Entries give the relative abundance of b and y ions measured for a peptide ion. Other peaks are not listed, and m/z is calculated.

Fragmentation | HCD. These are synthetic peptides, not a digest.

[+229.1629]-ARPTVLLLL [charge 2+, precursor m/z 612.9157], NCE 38
(132.102 0.04) y1
(245.186 0.17) y2
(301.207 0.01) b1
(328.208 0.03) b4 2+
(377.742 0.10) b5 2+
(434.284 0.65) b6 2+
(457.308 0.04) b2
(490.826 1.00) b7 2+
(547.368 0.43) b8 2+
(655.409 0.01) b4
(754.477 0.07) b5
(867.561 0.25) b6
(980.645 0.29) b7
(1093.729 0.03) b8

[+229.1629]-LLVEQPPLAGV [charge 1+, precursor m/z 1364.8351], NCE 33
(343.254 0.24) b1
(456.282 0.07) y5
(456.338 0.41) b2
(553.334 0.98) y6
(555.407 0.39) b3
(681.393 0.01) y7
(684.449 0.63) b4
(812.508 1.00) b5
(909.561 0.09) b6
(1119.698 0.06) b8
(1190.735 0.06) b9
(1247.756 0.02) b10

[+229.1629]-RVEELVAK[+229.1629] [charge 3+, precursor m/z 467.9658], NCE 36
(193.639 0.06) b1 2+
(307.695 0.22) b3 2+
(372.216 0.56) b4 2+
(376.276 0.33) y1
(386.271 0.03) b1
(428.758 0.29) b5 2+
(447.313 1.00) y2
(478.292 0.20) b6 2+
(513.811 0.09) b7 2+
(546.381 0.38) y3
(614.382 0.09) b3
(659.465 0.14) y4
(743.425 0.17) b4
(788.508 0.05) y5
(856.509 0.14) b5
(955.577 0.08) b6
(1026.615 0.05) b7

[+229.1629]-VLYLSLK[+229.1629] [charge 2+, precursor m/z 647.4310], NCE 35
(329.239 1.00) b1
(376.276 0.52) y1
(442.323 0.74) b2
(489.360 0.27) y2
(576.392 0.66) y3
(605.386 0.61) b3
(689.476 0.47) y4
(718.470 0.36) b4
(805.502 0.28) b5
(852.539 0.53) y5
(918.586 0.08) b6
(965.623 0.64) y6

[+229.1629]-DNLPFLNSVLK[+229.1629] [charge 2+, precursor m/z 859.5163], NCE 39
(345.197 0.38) b1
(376.276 0.60) y1
(459.240 1.00) b2
(489.360 0.45) y2
(572.324 0.90) b3
(573.858 0.02) y8 2+
(588.428 0.14) y3
(669.377 0.10) b4
(675.460 0.22) y4
(789.503 0.25) y5
(816.445 0.24) b5
(902.587 0.15) y6
(929.529 0.14) b6
(1043.572 0.10) b7
(1049.656 0.06) y7
(1130.604 0.08) b8
(1146.708 0.51) y8
(1229.673 0.05) b9
(1259.792 0.04) y9
(1342.757 0.04) b10
(1373.835 0.03) y10

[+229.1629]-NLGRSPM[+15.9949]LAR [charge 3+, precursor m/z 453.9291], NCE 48
(175.119 1.00) y1
(246.156 0.20) y2
(302.168 0.02) y5 2+
(335.714 0.41) b4 2+
(344.213 0.99) b1
(359.240 0.22) y3
(379.230 0.13) b5 2+
(427.756 0.04) b6 2+
(457.297 0.30) b2
(501.274 0.01) b7 2+
(514.319 0.30) b3
(603.328 0.01) y5

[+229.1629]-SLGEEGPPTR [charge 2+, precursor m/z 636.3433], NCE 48
(175.119 1.00) y1
(276.167 0.06) y2
(317.202 0.84) b1
(373.219 0.11) y3
(430.286 0.36) b2
(470.272 0.26) y4
(487.308 0.44) b3
(527.294 0.75) y5
(616.350 0.64) b4
(656.336 0.15) y6
(745.393 0.27) b5
(802.414 0.48) b6
(842.400 0.08) y8
(899.467 0.01) b7
(955.484 0.05) y9

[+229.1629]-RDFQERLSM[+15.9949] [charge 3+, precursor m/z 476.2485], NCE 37
(166.053 0.25) y1
(193.639 0.20) b1 2+
(251.153 1.00) b2 2+
(253.085 0.12) y2
(324.687 0.12) b3 2+
(386.271 0.02) b1
(388.716 0.38) b4 2+
(453.238 0.73) b5 2+
(522.270 0.18) y4
(531.288 0.18) b6 2+
(587.830 0.05) b7 2+
(631.346 0.52) b8 2+
(648.367 0.18) b3
(651.313 0.10) y5
(776.425 0.05) b4
(905.468 0.10) b5
(926.440 0.02) y7

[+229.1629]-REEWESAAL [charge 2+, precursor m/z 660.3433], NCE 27
(132.102 0.07) y1
(203.139 0.16) y2
(274.176 0.01) y3
(361.208 0.02) y4
(386.271 0.02) b1
(415.722 0.03) b4 2+
(480.243 0.20) b5 2+
(523.759 0.19) b6 2+
(559.277 0.57) b7 2+
(594.796 1.00) b8 2+
(644.357 0.06) b3
(676.330 0.02) y6
(830.436 0.01) b4
(959.478 0.03) b5
(1046.510 0.03) b6
(1117.548 0.05) b7
(1188.585 0.02) b8

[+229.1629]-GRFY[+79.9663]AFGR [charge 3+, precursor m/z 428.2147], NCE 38
(175.119 0.64) y1
(190.108 0.02) y3 2+
(222.150 0.62) b2 2+
(225.627 0.02) y4 2+
(232.140 0.67) y2
(287.192 0.12) b1
(295.684 0.14) b3 2+
(379.209 0.79) y3
(417.199 0.49) b4 2+
(420.676 0.05) y6 2+
(443.293 0.03) b2
(450.246 1.00) y4
(452.718 0.36) b5 2+
(498.726 0.06) y7 2+
(526.252 0.20) b6 2+
(554.763 0.25) b7 2+
(693.276 0.31) y5
(833.391 0.01) b4
(840.344 0.18) y6
(904.428 0.04) b5

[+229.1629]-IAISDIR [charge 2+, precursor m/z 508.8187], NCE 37
(175.119 0.17) y1
(288.203 1.00) y2
(343.254 0.12) b1
(414.291 0.13) b2
(527.375 0.08) b3
(614.407 0.04) b4
(674.383 0.05) y6
(729.434 0.56) b5
(842.518 0.02) b6

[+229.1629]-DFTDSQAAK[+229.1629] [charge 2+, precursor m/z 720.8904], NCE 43
(345.197 1.00) b1
(376.276 0.55) y1
(447.313 0.35) y2
(492.266 0.30) b2
(518.350 0.32) y3
(593.313 0.16) b3
(646.409 0.09) y4
(708.340 0.74) b4
(733.441 0.31) y5
(795.372 0.18) b5
(848.468 0.07) y6
(923.431 0.29) b6
(949.515 0.05) y7
(994.468 0.14) b7
(1065.505 0.06) b8
(1096.584 0.05) y8